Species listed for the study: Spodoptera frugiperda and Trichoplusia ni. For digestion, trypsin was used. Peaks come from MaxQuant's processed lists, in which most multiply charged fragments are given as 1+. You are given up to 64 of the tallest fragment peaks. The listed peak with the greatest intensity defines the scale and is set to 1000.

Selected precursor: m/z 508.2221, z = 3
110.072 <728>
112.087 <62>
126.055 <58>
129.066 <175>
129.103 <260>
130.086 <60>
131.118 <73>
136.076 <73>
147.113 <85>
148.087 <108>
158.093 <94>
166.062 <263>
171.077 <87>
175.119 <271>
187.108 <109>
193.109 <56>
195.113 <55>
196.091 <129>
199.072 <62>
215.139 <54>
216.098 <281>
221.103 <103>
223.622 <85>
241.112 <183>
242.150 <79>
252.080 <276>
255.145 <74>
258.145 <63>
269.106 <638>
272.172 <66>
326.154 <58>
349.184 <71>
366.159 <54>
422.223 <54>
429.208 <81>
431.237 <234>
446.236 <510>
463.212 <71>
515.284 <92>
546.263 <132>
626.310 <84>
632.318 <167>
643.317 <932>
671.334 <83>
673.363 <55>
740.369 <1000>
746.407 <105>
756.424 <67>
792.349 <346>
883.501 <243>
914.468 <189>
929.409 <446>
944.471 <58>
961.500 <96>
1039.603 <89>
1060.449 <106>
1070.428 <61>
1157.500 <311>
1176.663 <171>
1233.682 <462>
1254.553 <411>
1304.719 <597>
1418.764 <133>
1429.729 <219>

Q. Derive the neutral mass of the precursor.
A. 1521.644 Da [(m/z − 1.00728) × 3].

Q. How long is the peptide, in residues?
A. 12 amino acid residues.

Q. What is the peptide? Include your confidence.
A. MHPPMHC(cam)TVC(cam)PR [almost certain]

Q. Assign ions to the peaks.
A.
110.072  imm H
112.087  imm R-17
158.093  y1-17
175.119  y1
241.112  a2
255.145  y2-17
269.106  b2
272.172  y2
326.154  int(PPM)
366.159  b3
463.212  b4
632.318  y5
792.349  y6
929.409  y7
1060.449  y8
1157.500  y9
1254.553  y10

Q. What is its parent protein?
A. Protein kinase C-binding protein 1 isoform X1 (LOC118262204, A0A9R0EWL2, Spodoptera frugiperda), residues 461 to 472 (other genes whose proteins hold it: 1).

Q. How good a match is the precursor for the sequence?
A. The error is -1.1 ppm relative to the theoretical m/z of 508.2227.

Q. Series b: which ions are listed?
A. b2, b3 and b4.

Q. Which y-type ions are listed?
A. y1, y2, y5, y6, y7, y8, y9 and y10.